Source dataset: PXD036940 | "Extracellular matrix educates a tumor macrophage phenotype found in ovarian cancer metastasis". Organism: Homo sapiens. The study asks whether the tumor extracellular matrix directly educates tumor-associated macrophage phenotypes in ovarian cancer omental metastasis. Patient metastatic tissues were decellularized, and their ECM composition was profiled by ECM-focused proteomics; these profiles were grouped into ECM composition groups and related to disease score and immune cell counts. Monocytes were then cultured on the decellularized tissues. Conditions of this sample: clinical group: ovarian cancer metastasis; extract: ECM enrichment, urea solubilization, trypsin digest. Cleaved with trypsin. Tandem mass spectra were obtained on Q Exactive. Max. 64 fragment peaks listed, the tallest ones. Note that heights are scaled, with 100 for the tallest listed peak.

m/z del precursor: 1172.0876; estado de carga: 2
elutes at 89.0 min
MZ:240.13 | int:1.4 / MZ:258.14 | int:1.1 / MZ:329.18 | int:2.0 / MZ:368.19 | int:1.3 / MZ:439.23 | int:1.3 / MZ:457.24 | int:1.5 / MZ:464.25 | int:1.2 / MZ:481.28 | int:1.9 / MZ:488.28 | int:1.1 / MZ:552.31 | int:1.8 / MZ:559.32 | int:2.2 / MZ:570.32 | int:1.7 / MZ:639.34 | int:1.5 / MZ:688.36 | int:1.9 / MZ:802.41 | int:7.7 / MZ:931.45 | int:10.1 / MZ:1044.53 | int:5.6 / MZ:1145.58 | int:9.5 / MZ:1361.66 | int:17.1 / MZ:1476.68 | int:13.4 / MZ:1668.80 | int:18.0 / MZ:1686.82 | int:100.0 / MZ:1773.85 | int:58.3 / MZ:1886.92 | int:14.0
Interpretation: ASVAQLSPLDSETLENEANNIK - confident, 99%
Chemical formula: C98H163N27O39 | Calculated mass: 2342.1601 Da | Precursor error: +0.2 ppm | Share of listed intensity explained: 98% | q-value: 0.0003 | Protein's organism: Homo sapiens | Termini: one end was not made by the enzyme | Order not fixed by the main ion series: A1-V3, P8-L9, S11-E12, N19-K22
Peak annotations:
| m/z | ion |
|---|---|
| 240.13 | b3-H2O |
| 258.14 | b3 |
| 329.18 | b4 |
| 439.23 | b5-H2O |
| 457.24 | b5 |
| 488.28 | y4 |
| 552.31 | b6-H2O |
| 559.32 | y5 |
| 570.32 | b6 |
| 639.34 | b7-H2O |
| 688.36 | y6 |
| 802.41 | y7 |
| 931.45 | y8 |
| 1044.53 | y9 |
| 1145.58 | y10 |
| 1361.66 | y12 |
| 1476.68 | y13 |
| 1668.80 | y15-H2O |
| 1686.82 | y15 |
| 1773.85 | y16 |
| 1886.92 | y17 |